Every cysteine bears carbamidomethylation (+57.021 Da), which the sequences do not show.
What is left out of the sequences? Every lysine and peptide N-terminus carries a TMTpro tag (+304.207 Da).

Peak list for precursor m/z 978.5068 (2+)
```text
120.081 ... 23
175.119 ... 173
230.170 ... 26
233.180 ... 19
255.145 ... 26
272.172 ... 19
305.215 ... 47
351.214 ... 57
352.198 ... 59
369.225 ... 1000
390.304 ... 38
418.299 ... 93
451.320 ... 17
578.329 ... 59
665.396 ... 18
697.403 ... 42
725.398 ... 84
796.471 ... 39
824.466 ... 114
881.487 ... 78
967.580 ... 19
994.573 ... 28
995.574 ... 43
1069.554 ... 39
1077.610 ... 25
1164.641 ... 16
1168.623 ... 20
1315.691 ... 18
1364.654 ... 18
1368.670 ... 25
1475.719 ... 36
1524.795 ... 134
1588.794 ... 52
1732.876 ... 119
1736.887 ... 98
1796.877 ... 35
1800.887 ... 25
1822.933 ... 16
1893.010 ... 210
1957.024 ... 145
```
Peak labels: 175.119 y1 +R, 272.172 y2 +P, 369.225 y3 +P, 418.299 b1 +L, 578.329 b2 +C, 725.398 b3 +F, 824.466 b4 +V, 881.487 b5 +G, 994.573 b6 +L, 255.145 y2-NH3, 351.214 y3-H2O, 352.198 y3-NH3, 1077.610 b7-CH4SO, 1164.641 b8-CH4SO, 390.304 a1, 697.403 a3, 796.471 a4, 120.081 immonium F, 305.215 tag ion
Top hit: LCFVGLM[Oxidation]SMIDPPR
Probability: 50%
Also possible: LCFVGLMSM[Oxidation]IDPPR (50%)
The site of the modification is ambiguous.
Observed mass: 1954.999 Da

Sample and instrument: The sample is from Rattus norvegicus. Sample details: material: hippocampus; time: aged (70 weeks old at start); tmt mix: ethanol gavage and water gavage rats; fraction: 18. Enzymatic digestion was performed using trypsin. Run on Q Exactive HF.